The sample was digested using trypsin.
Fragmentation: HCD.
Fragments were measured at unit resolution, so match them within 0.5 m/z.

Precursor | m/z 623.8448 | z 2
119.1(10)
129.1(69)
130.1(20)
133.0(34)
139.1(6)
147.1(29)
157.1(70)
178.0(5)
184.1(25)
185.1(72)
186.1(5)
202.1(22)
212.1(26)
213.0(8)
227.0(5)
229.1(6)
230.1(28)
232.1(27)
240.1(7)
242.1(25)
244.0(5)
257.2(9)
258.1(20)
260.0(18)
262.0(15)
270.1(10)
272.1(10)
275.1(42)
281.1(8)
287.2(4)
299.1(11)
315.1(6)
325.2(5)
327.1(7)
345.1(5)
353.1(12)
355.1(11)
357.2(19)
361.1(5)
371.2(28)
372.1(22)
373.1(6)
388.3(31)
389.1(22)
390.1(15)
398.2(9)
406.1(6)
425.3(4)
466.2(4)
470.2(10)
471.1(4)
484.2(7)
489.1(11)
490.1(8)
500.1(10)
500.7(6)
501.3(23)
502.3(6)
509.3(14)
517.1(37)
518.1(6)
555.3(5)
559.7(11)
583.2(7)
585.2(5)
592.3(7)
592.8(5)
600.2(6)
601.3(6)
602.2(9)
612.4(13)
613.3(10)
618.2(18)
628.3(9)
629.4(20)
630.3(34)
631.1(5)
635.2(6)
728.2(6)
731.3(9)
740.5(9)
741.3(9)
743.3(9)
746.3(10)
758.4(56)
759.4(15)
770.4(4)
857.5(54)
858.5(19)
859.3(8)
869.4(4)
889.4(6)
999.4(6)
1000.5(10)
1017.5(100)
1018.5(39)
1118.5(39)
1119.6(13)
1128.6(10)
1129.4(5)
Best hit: [Carbamidomethyl]-ATC[Carbamidomethyl]VEQILKK
Probability: 0.80
Measured neutral mass: 1245.675 Da
Ions assigned: 147.1 y1, 275.1 y2, 388.3 y3, 501.3 y4, 629.4 y5, 758.4 y6, 857.5 y7, 1017.5 y8, 509.3 y8++, 1118.5 y9, 559.7 y9++, 230.1 b2, 390.1 b3, 489.1 b4, 618.2 b5, 746.3 b6, 257.2 y2-H2O, 258.1 y2-NH3, 484.2 y4-NH3, 612.4 y5-NH3, 1000.5 y8-NH3, 212.1 b2-H2O, 600.2 b5-H2O, 728.2 b6-H2O, 202.1 a2, 129.1 b1 or y1-H2O, 502.3 y4 M+1, 759.4 y6 M+1, 858.5 y7 M+1, 1018.5 y8 M+1, 1119.6 y9 M+1